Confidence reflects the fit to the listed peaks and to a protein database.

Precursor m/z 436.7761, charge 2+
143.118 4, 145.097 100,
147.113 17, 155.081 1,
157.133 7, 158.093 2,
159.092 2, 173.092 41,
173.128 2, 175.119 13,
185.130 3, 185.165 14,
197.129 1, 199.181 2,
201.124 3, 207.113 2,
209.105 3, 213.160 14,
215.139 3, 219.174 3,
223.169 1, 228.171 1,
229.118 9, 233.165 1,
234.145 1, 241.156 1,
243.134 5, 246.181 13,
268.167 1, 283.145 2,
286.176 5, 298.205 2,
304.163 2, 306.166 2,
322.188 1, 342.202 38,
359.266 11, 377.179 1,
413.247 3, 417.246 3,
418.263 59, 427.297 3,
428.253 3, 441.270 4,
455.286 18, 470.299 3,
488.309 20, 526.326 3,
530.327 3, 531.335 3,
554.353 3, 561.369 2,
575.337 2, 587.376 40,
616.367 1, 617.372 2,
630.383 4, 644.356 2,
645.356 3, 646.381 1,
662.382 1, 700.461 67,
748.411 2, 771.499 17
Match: LLDLATVK
Confidence in the match: 98%
Theoretical neutral mass: 871.5379 Da
Precursor mass error: -0.3 ppm
Intensity explained: 27%
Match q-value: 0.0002
Observed mass: 871.538 Da
Annotated peaks:
y4: 418.263
b3: 342.202
b4: 455.286
y1: 147.113
y2: 246.181
int LAT: 286.176
y4-17^2: 201.124
b5: 526.326
a2: 199.181
y6: 646.381
int LAT-18: 268.167
y2-18: 228.171

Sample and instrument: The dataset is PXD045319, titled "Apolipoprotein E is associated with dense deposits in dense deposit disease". The sample material stems from Homo sapiens. Recorded for this sample: material: laser-microdissected glomeruli (FFPE kidney biopsy); clinical group: dense deposit disease. Peptides were generated by digestion with trypsin.